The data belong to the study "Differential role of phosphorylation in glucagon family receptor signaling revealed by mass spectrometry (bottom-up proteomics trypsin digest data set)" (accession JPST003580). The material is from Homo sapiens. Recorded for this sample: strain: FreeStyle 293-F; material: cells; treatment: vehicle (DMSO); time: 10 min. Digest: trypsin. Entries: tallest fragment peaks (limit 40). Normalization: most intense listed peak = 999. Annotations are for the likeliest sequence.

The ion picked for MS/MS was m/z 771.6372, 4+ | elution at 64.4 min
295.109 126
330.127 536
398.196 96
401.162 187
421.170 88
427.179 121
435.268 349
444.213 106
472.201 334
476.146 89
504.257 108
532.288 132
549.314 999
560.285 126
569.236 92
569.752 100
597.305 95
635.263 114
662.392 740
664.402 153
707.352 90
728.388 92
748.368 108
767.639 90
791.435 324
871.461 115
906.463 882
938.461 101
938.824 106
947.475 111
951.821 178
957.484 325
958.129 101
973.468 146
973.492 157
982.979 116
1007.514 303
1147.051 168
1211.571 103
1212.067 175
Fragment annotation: 435.268 = y3, 549.314 = y4, 662.392 = y5, 791.435 = y6, 906.463 = y7, 1007.514 = y8, 504.257 = y8^2+, 330.127 = b3, 401.162 = b4, 472.201 = b5, 635.263 = b6, 1147.051 = b21^2+, 1211.571 = b22^2+, 532.288 = y4-NH3, 973.468 = b18-H2O^2+, 295.109 = int(YM), 421.170 = int(DAAY), 1212.067 = b22^2+ M+1
Best candidate: DVDAAYMNKVELQAKADTLTDEINFLR - 90%
Molecular formula: C134H215N35O46S | Calculated monoisotopic mass: 3082.5281 Da | Bond coverage: 10 of 26 | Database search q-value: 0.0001 | Order not fixed by the main ion series: D1-D3, M7-L19, F25-R27